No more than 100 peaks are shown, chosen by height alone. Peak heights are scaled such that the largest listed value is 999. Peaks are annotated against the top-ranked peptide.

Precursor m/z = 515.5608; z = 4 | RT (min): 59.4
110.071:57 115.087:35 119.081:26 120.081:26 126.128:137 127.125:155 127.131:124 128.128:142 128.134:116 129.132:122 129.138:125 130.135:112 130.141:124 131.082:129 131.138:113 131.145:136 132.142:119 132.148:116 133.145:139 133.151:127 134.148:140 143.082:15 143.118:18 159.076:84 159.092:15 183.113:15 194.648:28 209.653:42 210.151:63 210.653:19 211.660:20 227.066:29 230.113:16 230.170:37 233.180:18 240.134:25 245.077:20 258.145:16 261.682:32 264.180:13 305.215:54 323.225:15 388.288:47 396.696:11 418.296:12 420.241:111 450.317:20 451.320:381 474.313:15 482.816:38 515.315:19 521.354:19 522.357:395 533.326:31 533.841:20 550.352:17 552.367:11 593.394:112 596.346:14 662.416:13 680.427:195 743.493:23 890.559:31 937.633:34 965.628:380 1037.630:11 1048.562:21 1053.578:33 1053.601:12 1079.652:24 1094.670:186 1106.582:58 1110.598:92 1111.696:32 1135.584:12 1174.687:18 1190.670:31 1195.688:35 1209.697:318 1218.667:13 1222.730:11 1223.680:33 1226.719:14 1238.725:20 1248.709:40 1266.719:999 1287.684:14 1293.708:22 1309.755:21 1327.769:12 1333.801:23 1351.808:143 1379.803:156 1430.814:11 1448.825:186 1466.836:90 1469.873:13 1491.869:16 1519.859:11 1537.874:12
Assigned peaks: y1 451.320 | y2 522.357 | y2 2+ 261.682 | y3 593.394 | y4 680.427 | b1 420.241 | b2 533.326 | b3 965.628 | b4 1094.670 | b5 1209.697 | b6 1266.719 | b7 1379.803 | b8 1466.836 | b9 1537.874 | y4-H2O 662.416 | b3-H2O 2+ 474.313 | b5-H2O 2+ 596.346 | b6-H2O 1248.709 | b8-H2O 1448.825 | b9-H2O 1519.859 | a3 937.633 | a6 1238.725 | a7 1351.808 | internal-AA-CO 115.087 | internal-SA-CO 131.082 | internal-AA 143.082 | internal-SA 159.076 | internal-ED-H2O 227.066 | internal-SAA 230.113 | internal-GIS-H2O 240.134 | internal-ED 245.077 | internal-GIS 258.145 | tag ion 305.215 | reporter 126.128 | reporter 127.125 | reporter 127.131 | reporter 128.128 | reporter 128.134 | reporter 129.132 | reporter 129.138 | reporter 130.135 | reporter 130.141 | reporter 131.138 | reporter 131.145 | reporter 132.142 | reporter 132.148 | reporter 133.145 | reporter 133.151 | reporter 134.148
Proposed sequence: [TMTpro]-N[Deamidated]LK[TMTpro]EDGISAAK[TMTpro], secure, 99%
Formula: C72[13C]21H158N16[15N]6O28; Explained intensity: 83%; Cleavages seen: 10 of 10; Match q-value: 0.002; Organism: Rattus norvegicus; Order not shown by the fragments: none

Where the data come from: Sample organism: Rattus norvegicus. The peptides come from proteins digested with trypsin. Acquired on Q Exactive HF.